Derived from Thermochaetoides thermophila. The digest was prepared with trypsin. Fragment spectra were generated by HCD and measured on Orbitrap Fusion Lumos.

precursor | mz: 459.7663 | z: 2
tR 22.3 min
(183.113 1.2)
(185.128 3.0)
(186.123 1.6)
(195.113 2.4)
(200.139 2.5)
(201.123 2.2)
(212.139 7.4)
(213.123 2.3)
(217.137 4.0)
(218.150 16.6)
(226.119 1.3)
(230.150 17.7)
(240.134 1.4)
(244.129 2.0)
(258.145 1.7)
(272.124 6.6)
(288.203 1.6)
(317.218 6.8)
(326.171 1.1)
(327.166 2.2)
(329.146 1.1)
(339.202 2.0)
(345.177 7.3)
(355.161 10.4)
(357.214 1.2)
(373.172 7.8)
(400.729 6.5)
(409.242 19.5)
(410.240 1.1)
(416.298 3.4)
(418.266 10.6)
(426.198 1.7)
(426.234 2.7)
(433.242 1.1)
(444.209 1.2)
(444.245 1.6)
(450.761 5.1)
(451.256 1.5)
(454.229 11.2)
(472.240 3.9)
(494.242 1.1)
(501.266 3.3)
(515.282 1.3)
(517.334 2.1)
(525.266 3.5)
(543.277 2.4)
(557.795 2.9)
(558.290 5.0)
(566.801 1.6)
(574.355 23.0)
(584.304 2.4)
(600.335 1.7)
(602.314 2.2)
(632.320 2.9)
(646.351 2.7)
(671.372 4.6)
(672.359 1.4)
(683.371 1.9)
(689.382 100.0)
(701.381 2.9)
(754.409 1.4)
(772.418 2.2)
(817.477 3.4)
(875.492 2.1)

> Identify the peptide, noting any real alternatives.
TKDGVTVAK 99%

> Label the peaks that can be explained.
ion	m/z
y2-H2O	200.139
y2-NH3	201.123
b2-H2O	212.139
b2-NH3	213.123
y2	218.150
b2	230.150
GVT-H2O internal	240.134
KD internal	244.129
GVT internal	258.145
DGV internal	272.124
y3	317.218
b3-H2O	327.166
b3	345.177
GVTV internal	357.214
DGVT internal	373.172
y8-NH3++	400.729
y8++	409.242
y4	418.266
precursor-H2O++	450.761
precursor-NH3++	451.256
b5	501.266
y5	517.334
y6	574.355
b6-H2O	584.304
b6	602.314
y7-H2O	671.372
y7-NH3	672.359
b7-H2O	683.371
y7	689.382
b7	701.381
b8-H2O	754.409
b8	772.418
y8	817.477

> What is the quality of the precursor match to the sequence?
Calculated m/z: 459.7664; error: -0.2 ppm.